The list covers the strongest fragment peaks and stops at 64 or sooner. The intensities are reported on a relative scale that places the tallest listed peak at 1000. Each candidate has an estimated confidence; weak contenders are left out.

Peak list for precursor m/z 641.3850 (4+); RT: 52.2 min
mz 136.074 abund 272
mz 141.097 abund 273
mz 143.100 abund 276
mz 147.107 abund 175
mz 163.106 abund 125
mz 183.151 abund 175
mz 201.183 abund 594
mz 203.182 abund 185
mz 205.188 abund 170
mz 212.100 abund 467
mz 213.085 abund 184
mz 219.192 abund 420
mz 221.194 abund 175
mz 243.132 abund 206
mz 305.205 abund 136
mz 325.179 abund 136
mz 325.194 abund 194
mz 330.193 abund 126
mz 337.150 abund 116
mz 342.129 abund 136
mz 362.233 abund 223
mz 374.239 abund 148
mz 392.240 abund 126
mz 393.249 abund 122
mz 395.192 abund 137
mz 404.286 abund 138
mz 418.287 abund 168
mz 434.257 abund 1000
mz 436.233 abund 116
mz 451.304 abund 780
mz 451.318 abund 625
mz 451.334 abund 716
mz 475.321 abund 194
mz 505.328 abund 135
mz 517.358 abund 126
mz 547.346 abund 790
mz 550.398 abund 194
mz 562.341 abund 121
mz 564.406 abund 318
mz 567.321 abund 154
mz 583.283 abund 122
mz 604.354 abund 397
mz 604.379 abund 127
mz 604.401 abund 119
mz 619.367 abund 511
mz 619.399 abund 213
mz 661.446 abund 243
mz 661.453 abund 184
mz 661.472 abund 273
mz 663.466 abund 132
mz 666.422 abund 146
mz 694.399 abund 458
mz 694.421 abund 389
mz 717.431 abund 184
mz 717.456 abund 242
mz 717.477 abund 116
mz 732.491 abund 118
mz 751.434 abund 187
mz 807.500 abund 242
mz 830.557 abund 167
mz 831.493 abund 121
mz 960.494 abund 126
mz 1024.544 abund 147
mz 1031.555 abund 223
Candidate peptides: {"[+304.2054]-EIFLSQPNLLELEAPIK[+304.2054]": "99%"}
PTMs: an iTRAQ 8-plex tag on the N-terminus and an iTRAQ 8-plex tag on K17 | Chemical formula: C105[13C]14H196N26[15N]2O33 | Precursor mass error: +7.0 ppm | Bonds covered: 8 of 16 | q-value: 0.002 | Residues whose order the peaks leave open: S5-E13
Interpreted peaks: y1 at 451.318, y2 at 564.406, y3 at 661.453, y4 at 732.491, b1 at 434.257, b2 at 547.346, b3 at 694.399, b4 at 807.500, a3 at 666.422

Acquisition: Sampled organism(s): Arachis hypogaea. Experimental condition: run type: fraction series; material: shell; extract: high-pH reversed-phase peptide fraction; itraq channels: mixed treatment conditions. Digestion enzyme: trypsin. MS/MS acquired on TripleTOF 5600.